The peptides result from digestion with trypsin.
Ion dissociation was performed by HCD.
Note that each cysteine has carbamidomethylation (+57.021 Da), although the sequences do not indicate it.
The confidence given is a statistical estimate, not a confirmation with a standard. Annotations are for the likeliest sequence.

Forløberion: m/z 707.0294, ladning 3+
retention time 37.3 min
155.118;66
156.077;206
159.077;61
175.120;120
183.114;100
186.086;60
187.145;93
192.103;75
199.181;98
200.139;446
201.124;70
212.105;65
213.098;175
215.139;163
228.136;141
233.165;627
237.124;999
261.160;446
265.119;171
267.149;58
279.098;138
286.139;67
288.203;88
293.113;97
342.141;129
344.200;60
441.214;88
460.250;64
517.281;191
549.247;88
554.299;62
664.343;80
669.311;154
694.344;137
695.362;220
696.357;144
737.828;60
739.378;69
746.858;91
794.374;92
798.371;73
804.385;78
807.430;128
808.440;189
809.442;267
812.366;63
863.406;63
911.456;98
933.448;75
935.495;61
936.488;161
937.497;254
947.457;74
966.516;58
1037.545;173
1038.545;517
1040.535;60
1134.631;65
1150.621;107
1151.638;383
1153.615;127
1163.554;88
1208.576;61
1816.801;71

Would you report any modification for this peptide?
No, none.

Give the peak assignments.
y1 at 156.077; y2 at 213.098; y3 at 342.141; y4 at 441.214; y5 at 554.299; y6 at 669.311; y7 at 798.371; y8 at 911.456; b2 at 228.136; b9 at 966.516; y4-H2O²⁺ at 212.105; a2 at 200.139

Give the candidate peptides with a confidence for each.
NLSVVHSTQIEIEDIVEGH (confident)

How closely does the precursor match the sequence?
The calculated m/z is 707.0270, so the error is +3.3 ppm.

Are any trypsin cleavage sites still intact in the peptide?
No.